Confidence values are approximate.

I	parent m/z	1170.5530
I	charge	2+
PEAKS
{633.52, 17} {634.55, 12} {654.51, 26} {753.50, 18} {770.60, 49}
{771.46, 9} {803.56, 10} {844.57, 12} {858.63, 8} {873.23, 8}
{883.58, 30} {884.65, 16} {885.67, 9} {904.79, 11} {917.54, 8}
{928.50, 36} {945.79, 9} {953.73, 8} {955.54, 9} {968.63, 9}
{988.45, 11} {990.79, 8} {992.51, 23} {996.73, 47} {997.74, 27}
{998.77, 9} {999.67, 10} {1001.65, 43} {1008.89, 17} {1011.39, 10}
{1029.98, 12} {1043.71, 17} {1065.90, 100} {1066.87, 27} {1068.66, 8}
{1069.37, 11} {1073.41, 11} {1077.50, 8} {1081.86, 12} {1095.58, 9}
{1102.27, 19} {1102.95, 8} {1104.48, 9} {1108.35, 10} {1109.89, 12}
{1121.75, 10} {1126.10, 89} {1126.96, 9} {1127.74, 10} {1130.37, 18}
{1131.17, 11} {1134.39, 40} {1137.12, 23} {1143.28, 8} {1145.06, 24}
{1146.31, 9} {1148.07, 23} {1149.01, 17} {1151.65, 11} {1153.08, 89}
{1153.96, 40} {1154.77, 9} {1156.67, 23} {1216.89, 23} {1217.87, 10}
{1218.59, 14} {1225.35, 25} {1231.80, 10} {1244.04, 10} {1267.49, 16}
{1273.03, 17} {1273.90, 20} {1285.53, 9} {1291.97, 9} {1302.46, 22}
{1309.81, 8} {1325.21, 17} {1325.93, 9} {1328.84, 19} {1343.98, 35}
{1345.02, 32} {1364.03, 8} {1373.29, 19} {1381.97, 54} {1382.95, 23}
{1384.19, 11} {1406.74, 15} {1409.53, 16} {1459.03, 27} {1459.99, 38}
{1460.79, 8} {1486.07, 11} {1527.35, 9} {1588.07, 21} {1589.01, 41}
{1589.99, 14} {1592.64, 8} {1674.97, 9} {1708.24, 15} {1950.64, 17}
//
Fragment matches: y5 at 633.52, b6 at 654.51, b7 at 753.50, y6 at 770.60, y6 isotope at 771.46, y7 at 883.58, y7 isotope at 884.65, y8 at 996.73, b10 at 1068.66, y10 at 1273.03, y11-H2O at 1325.93, y11 at 1343.98, y11 isotope at 1345.02, y12 at 1459.03, y13 at 1588.07
Leading candidate: [Gln->pyro-Glu]-QIDEQGVEDAFELLHEISER 90%
Elemental formula: C101H154N26O38
Calculated monoisotopic mass: 2339.0917 Da
Precursor error: -0.1 ppm
Intensity explained: 19%
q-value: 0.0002
Stretches of unproven order: Q1-G6, F11-E12, E16-R20

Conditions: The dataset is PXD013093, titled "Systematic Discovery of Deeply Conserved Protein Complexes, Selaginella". The sample derives from Selaginella moellendorffii. The peptides result from digestion with trypsin. Spectra were acquired on Orbitrap Fusion Lumos. Fragment m/z values are accurate only to about 0.5.